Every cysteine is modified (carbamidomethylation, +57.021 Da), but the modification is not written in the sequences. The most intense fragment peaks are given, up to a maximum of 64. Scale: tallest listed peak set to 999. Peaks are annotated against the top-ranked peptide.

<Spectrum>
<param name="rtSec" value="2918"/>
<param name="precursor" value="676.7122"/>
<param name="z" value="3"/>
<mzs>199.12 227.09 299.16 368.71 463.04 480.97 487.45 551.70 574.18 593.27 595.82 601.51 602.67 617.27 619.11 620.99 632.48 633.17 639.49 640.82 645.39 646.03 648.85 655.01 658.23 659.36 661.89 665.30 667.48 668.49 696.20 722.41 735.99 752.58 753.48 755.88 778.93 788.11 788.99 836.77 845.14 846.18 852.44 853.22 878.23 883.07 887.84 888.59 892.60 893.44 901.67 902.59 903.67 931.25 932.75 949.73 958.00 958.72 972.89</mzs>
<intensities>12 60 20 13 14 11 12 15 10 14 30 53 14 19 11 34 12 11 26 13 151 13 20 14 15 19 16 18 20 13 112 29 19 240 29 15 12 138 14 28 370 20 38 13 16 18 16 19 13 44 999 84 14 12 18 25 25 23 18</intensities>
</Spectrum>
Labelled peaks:
- 227.09: b2
- 601.51: y16^3+
- 645.39: y11^2+
- 696.20: y12^2+
- 722.41: b7-17
- 752.58: y13^2+
- 788.11: y14^2+
- 845.14: y15^2+
- 901.67: y16^2+
- 958.00: y17^2+
First choice: LLLNALTGMELLEKNEAR - 99%
Mods: none | Bond coverage: 7 of 17 | Protein match: Multifunctional cyclase-dehydratase-3-O-methyl transferase TcmN (tcmN_2, A0A136WCP6) | Neutral mass: 2027.115 Da

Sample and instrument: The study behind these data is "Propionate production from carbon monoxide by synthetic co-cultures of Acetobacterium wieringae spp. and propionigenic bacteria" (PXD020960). The study's record names Acetobacterium wieringae and Anaerotignum neopropionicum DSM 3847. Conditions of this sample: strain: Acetobacterium wieringae strain JM + Anaerotignum neopropionicum DSM 3847; material: cell pellet; treatment: carbon monoxide with 20 mM acetate; medium: basal medium with 1 mM formate, 0.1 g/L yeast extract, 20 mM acetate, CO/N2/CO2 (50:30:20) headspace; time: day 15; extract: SDS lysate, in-gel trypsin digest; fraction: gel slice 1. Proteins were subjected to digestion with trypsin. The mass spectrometer used was LTQ Orbitrap, with CID as the fragmentation method. MS2 resolution: low (0.5 m/z tolerance).